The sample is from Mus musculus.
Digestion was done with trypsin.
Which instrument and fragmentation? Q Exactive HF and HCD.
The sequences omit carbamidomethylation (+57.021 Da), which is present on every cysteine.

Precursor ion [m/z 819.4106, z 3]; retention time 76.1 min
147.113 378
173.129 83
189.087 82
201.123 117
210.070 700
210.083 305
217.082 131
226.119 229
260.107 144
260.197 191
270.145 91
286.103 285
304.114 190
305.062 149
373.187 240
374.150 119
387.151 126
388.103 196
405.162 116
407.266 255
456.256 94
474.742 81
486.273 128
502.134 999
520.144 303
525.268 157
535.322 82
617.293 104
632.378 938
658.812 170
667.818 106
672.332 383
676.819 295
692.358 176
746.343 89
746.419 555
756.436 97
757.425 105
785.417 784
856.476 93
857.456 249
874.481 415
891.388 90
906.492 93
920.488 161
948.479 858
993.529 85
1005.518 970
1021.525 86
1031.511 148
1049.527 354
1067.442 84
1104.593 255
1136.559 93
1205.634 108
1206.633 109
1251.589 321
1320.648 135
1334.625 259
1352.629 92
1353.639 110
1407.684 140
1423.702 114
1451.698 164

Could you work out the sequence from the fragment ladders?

The precursor has m/z 819.4106 and charge 3+, which gives a neutral mass of 2455.210 Da.

Beginning at water plus a proton (19.018), read the y ions from the C-terminus:
y1 147.113: +128.095 = K
y2 260.197: +113.084 = L/I
y3 407.266: +147.069 = F
y4 535.322: +128.056 = Q
y5 632.378: +97.056 = P
y6 746.419: +114.041 = N
y7 874.481: +128.062 = Q
y8 1005.518: +131.037 = M
y9 1104.593: +99.075 = V
y10 1205.634: +101.041 = T
y12 1407.684: +202.050 = a gap, perhaps D + S
Subtract the last y ion from the whole peptide (MH+): 1048.53 = residues not identified by this step

b ladder, read from the N-terminal end, beginning with a proton (1.007):
b ion 456.256: +455.249 = residues not identified by this step
b ion 672.332: +216.076 = a gap, perhaps D + T, or E + S
b ion 785.417: +113.085 = L/I
b ion 948.479: +163.062 = Y
b ion 1049.527: +101.048 = T
b ion 1136.559: +87.032 = S
b ion 1251.589: +115.030 = D
b ion 1352.629: +101.040 = T
b ion 1451.698: +99.069 = V

Putting the steps together: <455.249><216.076>LYTSDTVMQNPQFLK. This is not a full sequence. L = Leu or Ile.

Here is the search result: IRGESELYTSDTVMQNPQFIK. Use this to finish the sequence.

455.249: IRGE, 455.249 by calculation
216.076: SE, 216.075 by calculation
The whole peptide comes to 2455.205 Da, against 2455.210 measured.

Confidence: 99%
Fragment matches: y_1 at 147.11, y_2 at 260.20, y_3 at 407.27, y_4 at 535.32, y_5 at 632.38, y_6 at 746.42, y_7 at 874.48, y_8 at 1005.52, y_9 at 1104.59, y_10 at 1205.63, y_12 at 1407.68, b_4 at 456.26, b_6 at 672.33, b_7 at 785.42, b_8 at 948.48, b_8++ at 474.74, b_9 at 1049.53, b_9++ at 525.27, b_10 at 1136.56, b_11 at 1251.59, b_12 at 1352.63, b_12++ at 676.82, b_13 at 1451.70, y_7-NH3 at 857.46, b_9-H2O at 1031.51, b_11-H2O++ at 617.29, b_12-H2O at 1334.63, b_12-H2O++ at 667.82, a_7 at 757.43, a_8 at 920.49, a_9 at 1021.53, a_13 at 1423.70, int(TV-CO) at 173.13, int(TS) at 189.09, int(TV) at 201.12, int(ES) at 217.08, int(PQ) at 226.12, int(MQ) at 260.11, int(TSD-H2O) at 286.10, int(TSD) at 304.11, int(PQF) at 373.19, int(MQN) at 374.15, int(TSDT) at 405.16, int(PQFI) at 486.27, y_10 isotope at 1206.63, b_12 isotope at 1353.64